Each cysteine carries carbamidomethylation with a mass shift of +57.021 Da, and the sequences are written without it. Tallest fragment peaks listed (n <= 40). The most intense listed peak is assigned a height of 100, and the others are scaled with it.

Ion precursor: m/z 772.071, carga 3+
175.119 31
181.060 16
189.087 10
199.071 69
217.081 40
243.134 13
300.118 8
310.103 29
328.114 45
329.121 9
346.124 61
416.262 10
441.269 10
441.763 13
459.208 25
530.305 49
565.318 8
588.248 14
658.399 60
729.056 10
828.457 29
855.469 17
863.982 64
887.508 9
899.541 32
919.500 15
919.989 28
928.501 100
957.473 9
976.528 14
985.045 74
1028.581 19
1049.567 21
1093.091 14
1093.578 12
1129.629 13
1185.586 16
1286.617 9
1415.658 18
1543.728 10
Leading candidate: [Acetyl]-SSELEALRQETEQLKNQIR - 99%
Modified residues: acetylation on the N-terminus
Chemical formula: C96H164N30O36
Share of listed intensity explained: 90%
Bond coverage: 14 of 18
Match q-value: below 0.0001
Protein match: Guanine nucleotide-binding protein subunit beta (DPMN_124226, A0A9D4GV91)
Residues: 2-20
Precursor neutral mass: 2313.191 Da
Marked peaks: {"175.119": "y1", "189.087": "a2", "199.071": "b2-18", "217.081": "b2", "243.134": "int(EL)", "328.114": "b3-18", "346.124": "b3", "416.262": "y3", "441.763": "y7-17^2+", "459.208": "b4", "530.305": "y4", "565.318": "y9^2+", "588.248": "b5", "658.399": "y5", "729.056": "y18^3+", "828.457": "y13^2+", "855.469": "y14-17^2+", "863.982": "y14^2+", "899.541": "y7", "919.500": "y15-18^2+", "919.989": "y15-17^2+", "928.501": "y15^2+", "976.528": "y16-17^2+", "985.045": "y16^2+", "1028.581": "y8", "1049.567": "y17^2+", "1093.091": "y18^2+", "1129.629": "y9", "1185.586": "b10", "1286.617": "b11", "1415.658": "b12", "1543.728": "b13"}

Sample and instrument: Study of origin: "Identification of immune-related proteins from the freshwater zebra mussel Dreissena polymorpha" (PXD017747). organism=Dreissena polymorpha. Proteolysis was carried out with trypsin. The instrument used was Q Exactive HF.